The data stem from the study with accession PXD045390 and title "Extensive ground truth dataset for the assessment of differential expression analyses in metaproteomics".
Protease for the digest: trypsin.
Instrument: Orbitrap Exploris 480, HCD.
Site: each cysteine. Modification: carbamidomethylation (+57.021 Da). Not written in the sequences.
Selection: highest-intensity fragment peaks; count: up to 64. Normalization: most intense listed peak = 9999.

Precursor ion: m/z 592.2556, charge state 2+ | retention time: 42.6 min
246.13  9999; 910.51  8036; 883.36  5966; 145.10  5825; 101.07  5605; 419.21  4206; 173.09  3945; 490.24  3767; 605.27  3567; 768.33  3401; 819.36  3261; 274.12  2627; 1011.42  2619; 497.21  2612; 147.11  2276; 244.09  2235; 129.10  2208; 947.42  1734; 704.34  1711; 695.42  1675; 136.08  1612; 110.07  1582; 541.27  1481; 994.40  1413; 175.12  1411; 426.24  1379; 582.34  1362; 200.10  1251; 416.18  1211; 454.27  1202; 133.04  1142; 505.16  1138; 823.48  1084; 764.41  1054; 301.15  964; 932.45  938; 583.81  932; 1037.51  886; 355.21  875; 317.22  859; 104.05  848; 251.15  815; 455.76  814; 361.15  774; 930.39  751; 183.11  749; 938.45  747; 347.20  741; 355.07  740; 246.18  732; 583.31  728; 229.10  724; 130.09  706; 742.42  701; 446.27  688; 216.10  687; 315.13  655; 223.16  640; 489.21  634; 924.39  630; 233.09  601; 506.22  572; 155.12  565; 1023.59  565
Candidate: TAQDYDAPM[+15.9949]R (95%)
Error: -0.8 ppm
Ion assignments: imm. Q = 101.07, imm. M = 104.05, imm. Y = 136.08, a2 = 145.10, b2 = 173.09, y1 = 175.12, b3 = 301.15, internal-AQD = 315.13, y3-CH4SO = 355.21, b4 = 416.18, y3 = 419.21, y4-CH4SO = 426.24, y4 = 490.24, y8-H2O++ = 497.21, y8++ = 506.22, y5-CH4SO = 541.27, y5 = 605.27, y6-CH4SO = 704.34, y6 = 768.33, y7-CH4SO = 819.36, y7 = 883.36, y8-CH4SO = 947.42, y8-NH3 = 994.40, y8 = 1011.42
Probable second peptide in the scan: CLSQIQHAVK, 2+, precursor 592.32. Ions: y1 = 147.11, y2 = 246.18, b2 = 274.12, y3 = 317.22, b3 = 361.15, y4 = 454.27, b4 = 489.21, y5 = 582.34, y6 = 695.42, y7 = 823.48, y8 = 910.51, b8 = 938.45, y9 = 1023.59, b9 = 1037.51